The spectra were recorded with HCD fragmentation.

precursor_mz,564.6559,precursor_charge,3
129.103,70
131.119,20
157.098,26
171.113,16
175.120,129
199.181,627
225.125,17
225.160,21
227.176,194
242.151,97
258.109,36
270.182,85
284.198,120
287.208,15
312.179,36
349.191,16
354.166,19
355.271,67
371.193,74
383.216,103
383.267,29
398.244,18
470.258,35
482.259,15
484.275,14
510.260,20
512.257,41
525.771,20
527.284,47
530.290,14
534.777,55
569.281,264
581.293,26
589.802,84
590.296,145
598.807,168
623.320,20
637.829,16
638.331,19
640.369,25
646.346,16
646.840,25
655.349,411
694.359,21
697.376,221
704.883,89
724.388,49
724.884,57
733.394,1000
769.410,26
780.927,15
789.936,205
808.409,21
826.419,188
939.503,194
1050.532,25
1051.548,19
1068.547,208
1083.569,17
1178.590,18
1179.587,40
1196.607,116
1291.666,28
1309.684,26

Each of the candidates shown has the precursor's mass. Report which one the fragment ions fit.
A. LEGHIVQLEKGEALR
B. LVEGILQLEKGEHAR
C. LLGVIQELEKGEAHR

Option: C; peptide: LLGVIQELEKGEAHR. How many b and y ions does each candidate match? 2 for A, 10 for B and 22 for C.

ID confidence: 99%
Fragment annotation: 129.103 GV-CO internal; 157.098 GV internal; 171.113 LG internal; 175.120 y1; 199.181 a2; 227.176 b2; 242.151 IQ internal; 258.109 QE internal; 270.182 LGV internal; 284.198 b3; 312.179 y2; 349.191 y6++; 355.271 a4; 371.193 IQE internal; 383.216 y3; 383.267 b4; 398.244 GVIQ internal; 470.258 y8++; 484.275 IQEL internal; 512.257 y4; 525.771 y9-H2O++; 534.777 y9++; 569.281 y5; 589.802 y10-H2O++; 590.296 y10-NH3++; 598.807 y10++; 646.346 y11-H2O++; 646.840 y11-NH3++; 655.349 y11++; 697.376 y6; 704.883 y12++; 724.388 y13-H2O++; 724.884 y13-NH3++; 733.394 y13++; 780.927 y14-H2O++; 789.936 y14++; 808.409 y7-H2O; 826.419 y7; 939.503 y8; 1050.532 y9-H2O; 1068.547 y9; 1178.590 y10-H2O; 1179.587 y10-NH3; 1196.607 y10; 1309.684 y11